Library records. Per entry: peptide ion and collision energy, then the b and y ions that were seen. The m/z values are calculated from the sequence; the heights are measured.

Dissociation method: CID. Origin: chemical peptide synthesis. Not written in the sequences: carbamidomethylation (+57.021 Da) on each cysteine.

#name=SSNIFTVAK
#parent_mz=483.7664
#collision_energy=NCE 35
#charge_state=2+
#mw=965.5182
Mass	RA	label
147.113	5.1	y1+
175.071	12.3	b2+
218.150	5.7	y2+
283.171	0.1	y5++
289.114	15.2	b3+
317.218	5.8	y3+
396.734	15.5	y7++
402.198	38.8	b4+
418.266	21.5	y4+
440.250	5.8	y8++
549.267	7.5	b5+
565.334	100.0	y5+
650.314	2.5	b6+
678.419	25.8	y6+
749.383	3.1	b7+
792.461	45.7	y7+
820.420	3.5	b8+
879.493	1.5	y8+

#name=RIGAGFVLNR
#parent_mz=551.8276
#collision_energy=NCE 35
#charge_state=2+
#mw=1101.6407
Mass	RA	label
175.119	32.6	y1+
228.140	3.1	b5++
270.192	2.7	b2+
289.162	4.2	y2+
301.674	0.9	b6++
327.214	2.8	b3+
351.208	5.7	b7++
353.206	4.7	y6++
388.724	1.2	y7++
398.251	8.6	b4+
402.246	8.2	y3+
407.750	0.8	b8++
455.272	6.3	b5+
473.777	4.9	y9++
501.314	9.1	y4+
602.341	33.6	b6+
648.383	8.6	y5+
701.409	97.9	b7+
705.404	17.1	y6+
776.441	8.5	y7+
814.493	77.8	b8+
833.463	67.9	y8+
928.536	91.6	b9+
946.547	100.0	y9+

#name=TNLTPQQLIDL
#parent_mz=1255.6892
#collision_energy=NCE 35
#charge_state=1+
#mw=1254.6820
Mass	RA	label
527.282	2.1	b5+
601.356	6.9	y5+
729.414	1.1	y6+
783.400	6.4	b7+
826.467	100.0	y7+
896.484	17.2	b8+
927.515	17.5	y8+
1009.568	50.9	b9+
1040.599	10.5	y9+
1124.595	43.1	b10+
1154.642	1.1	y10+

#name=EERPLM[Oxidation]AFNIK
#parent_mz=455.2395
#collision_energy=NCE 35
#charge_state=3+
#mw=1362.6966
Mass	RA	label
130.602	0.1	y2++
147.113	0.9	y1+
187.624	0.1	y3++
208.100	0.1	b3++
256.627	0.1	b4++
259.092	0.3	b2+
260.197	0.9	y2+
261.158	1.7	y4++
313.169	0.1	b5++
370.194	0.3	y6++
374.240	4.2	y3+
386.687	1.2	b6++
415.194	0.3	b3+
422.205	0.7	b7++
475.262	3.3	y8++
512.246	0.2	b4+
521.308	20.6	y4+
552.761	0.4	b9++
553.313	6.0	y9++
592.345	100.0	y5+
609.303	2.9	b10++
617.834	0.5	y10++
625.330	0.6	b5+
739.381	13.8	y6+
772.366	0.7	b6+
843.403	0.1	b7+
852.465	0.4	y7+
949.518	0.1	y8+
990.471	0.1	b8+
1105.619	0.1	y9+

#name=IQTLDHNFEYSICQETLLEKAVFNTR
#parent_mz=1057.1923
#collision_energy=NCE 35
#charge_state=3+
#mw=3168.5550
Mass	RA	label
343.198	5.7	b3+
354.195	1.1	y6++
390.210	5.0	y3+
418.243	5.1	y7++
456.282	3.5	b4+
485.243	4.9	b8++
537.278	28.6	y4+
539.306	6.5	y9++
571.309	10.2	b5+
595.848	4.9	y10++
631.296	5.1	b10++
636.346	28.8	y5+
646.372	7.8	y11++
674.812	5.1	b11++
707.383	60.1	y6+
708.367	37.5	b6+
710.893	9.7	y12++
731.354	4.6	b12++
811.369	5.0	b13++
822.410	10.5	b7+
835.478	60.5	y7+
854.938	18.7	y14++
875.399	12.0	b14++
911.480	22.8	y15++
939.920	8.4	b15++
954.996	17.6	y16++
964.521	80.7	y8+
969.479	19.8	b8+
990.444	11.8	b16++
1036.528	40.6	y17++
1046.986	8.4	b17++
1077.605	57.5	y9+
1098.521	20.4	b9+
1101.049	17.2	y18++
1103.528	8.1	b18++
1174.583	37.8	y19++
1190.689	26.7	y10+
1231.605	69.6	y20++
1232.097	69.6	b20++
1261.585	22.7	b10+
1267.615	17.2	b21++
1291.737	38.9	y11+
1300.134	100.0	y21++
1317.149	22.0	b22++
1348.617	17.2	b11+
1357.648	62.0	y22++
1390.684	8.8	b23++
1414.190	32.4	y23++
1420.779	14.3	y12+
1447.705	10.9	b24++
1461.701	31.9	b12+
1464.714	60.6	y24++
1498.229	6.4	b25++
1528.743	4.5	y25++
1548.838	14.8	y13+
1621.732	8.0	b13+
1708.869	8.5	y14+
1749.790	2.3	b14+
1821.953	4.3	y15+
1878.833	4.7	b15+
1908.985	2.7	y16+
1979.880	0.8	b16+

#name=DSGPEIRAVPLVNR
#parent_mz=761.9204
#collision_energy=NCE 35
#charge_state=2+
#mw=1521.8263
Mass	RA	label
260.088	0.1	b3+
289.162	0.4	y2+
357.140	0.1	b4+
378.188	0.1	b7++
388.230	0.4	y3+
413.706	0.1	b8++
462.791	0.8	y8++
463.241	0.8	b9++
486.183	0.3	b5+
501.314	0.3	y4+
511.767	0.4	b10++
519.333	17.9	y9++
568.309	0.3	b11++
583.854	0.2	y10++
598.367	8.1	y5+
599.267	2.0	b6+
617.843	0.3	b12++
632.380	1.5	y11++
660.891	3.4	y12++
674.865	0.3	b13++
697.436	2.8	y6+
704.407	100.0	y13++
755.368	0.3	b7+
768.473	4.2	y7+
826.405	0.7	b8+
924.574	0.3	y8+
925.474	5.2	b9+
1022.527	0.2	b10+
1037.658	0.2	y9+
1135.611	1.9	b11+
1166.700	0.3	y10+
1234.679	2.5	b12+
1263.753	0.1	y11+
1320.775	0.3	y12+
1348.722	2.4	b13+
1407.807	0.1	y13+

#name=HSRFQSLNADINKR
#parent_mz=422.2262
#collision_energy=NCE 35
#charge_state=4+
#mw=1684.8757
Mass	RA	label
152.111	0.4	y2++
175.119	24.5	y1+
177.452	0.8	y4+++
191.103	1.7	b3++
209.132	5.7	y3++
219.447	0.6	b5+++
225.098	2.8	b2+
239.473	0.8	y6+++
248.458	3.3	b6+++
265.674	89.5	y4++
277.487	25.0	y7+++
286.152	3.1	b7+++
303.214	17.2	y2+
323.188	9.6	y5++
324.167	2.0	b8+++
328.667	4.8	b5++
344.193	2.5	y9+++
358.706	11.8	y6++
372.183	10.8	b6++
381.199	4.1	b3+
386.188	3.1	b10+++
386.879	5.4	y10+++
417.257	10.2	y3+
428.725	13.9	b7++
435.902	1.5	y11+++
461.897	1.7	b12+++
472.270	4.4	y8++
485.746	62.6	b8++
504.595	5.1	b13+++
515.786	7.6	y9++
516.946	23.7	y13+++
521.265	29.4	b9++
528.268	2.1	b4+
530.341	32.7	y4+
578.778	83.8	b10++
579.815	100.0	y10++
635.320	2.7	b11++
645.368	10.5	y5+
653.349	1.1	y11++
656.326	3.6	b5+
692.342	2.6	b12++
716.405	5.3	y6+
731.400	1.0	y12++
743.358	1.1	b6+
756.389	0.1	b13++
774.916	0.1	y13++
830.448	1.8	y7+
856.442	1.6	b7+
943.532	0.2	y8+
1030.564	0.6	y9+
1041.522	0.1	b9+
1156.549	0.1	b10+
1158.623	0.1	y10+

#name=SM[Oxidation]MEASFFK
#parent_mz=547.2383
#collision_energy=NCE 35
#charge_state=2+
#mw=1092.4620
Mass	RA	label
235.075	20.1	b2+
264.644	0.1	y4++
294.181	5.0	y2+
300.163	0.4	y5++
366.115	7.1	b3+
430.205	1.4	y7++
441.250	5.5	y3+
495.158	7.7	b4+
503.722	9.5	y8++
528.282	12.0	y4+
566.195	3.1	b5+
599.319	18.6	y5+
653.227	1.9	b6+
728.361	28.0	y6+
800.295	2.5	b7+
859.402	100.0	y7+
947.364	3.9	b8+
1006.437	0.2	y8+

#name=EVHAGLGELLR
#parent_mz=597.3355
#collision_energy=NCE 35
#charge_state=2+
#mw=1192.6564
Mass	RA	label
175.119	1.8	y1+
229.118	0.5	b2+
288.203	9.0	y2+
294.179	0.2	y5++
304.164	0.6	b6++
366.177	14.1	b3+
379.232	0.9	y7++
397.196	0.1	b8++
401.287	5.7	y3+
414.751	0.1	y8++
437.214	10.6	b4+
483.280	100.0	y9++
494.236	3.6	b5+
510.280	0.2	b10++
530.330	3.4	y4+
532.814	17.6	y10++
587.351	20.3	y5+
607.320	5.2	b6+
664.341	2.3	b7+
700.435	6.8	y6+
757.457	46.4	y7+
793.384	2.2	b8+
828.494	33.8	y8+
906.468	2.1	b9+
965.553	4.2	y9+
1019.552	2.3	b10+
1064.621	0.1	y10+

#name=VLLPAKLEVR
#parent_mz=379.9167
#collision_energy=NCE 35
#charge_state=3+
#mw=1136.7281
Mass	RA	label
175.119	0.1	y1+
213.160	17.6	b2+
258.661	0.5	y4++
274.187	1.8	y2+
311.718	0.1	b6++
322.708	0.2	y5++
326.244	5.6	b3+
358.227	0.4	y6++
368.260	0.1	b7++
403.230	0.3	y3+
406.753	42.5	y7++
423.297	0.1	b4+
432.781	0.2	b8++
463.295	100.0	y8++
482.315	0.1	b9++
494.334	0.1	b5+
516.314	0.4	y4+
519.837	13.1	y9++
622.429	0.1	b6+
644.409	0.3	y5+
715.446	0.1	y6+
812.499	0.1	y7+
864.555	0.1	b8+

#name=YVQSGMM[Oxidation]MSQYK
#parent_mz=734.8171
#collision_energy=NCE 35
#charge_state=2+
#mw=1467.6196
Mass	RA	label
263.139	9.9	b2+
310.176	12.0	y2+
391.198	17.1	b3+
402.175	0.5	y6++
438.235	7.1	y3+
467.695	1.0	y7++
478.230	5.9	b4+
525.267	23.8	y4+
535.251	4.9	b5+
539.722	0.9	y9++
603.751	100.0	y10++
653.285	8.1	y11++
656.307	18.5	y5+
666.292	10.5	b6+
803.343	21.0	y6+
813.327	8.2	b7+
934.383	14.6	y7+
944.367	9.8	b8+
991.405	35.5	y8+
1031.400	8.3	b9+
1078.437	78.1	y9+
1159.458	16.4	b10+
1206.495	22.3	y10+
1305.564	1.0	y11+
1322.521	10.7	b11+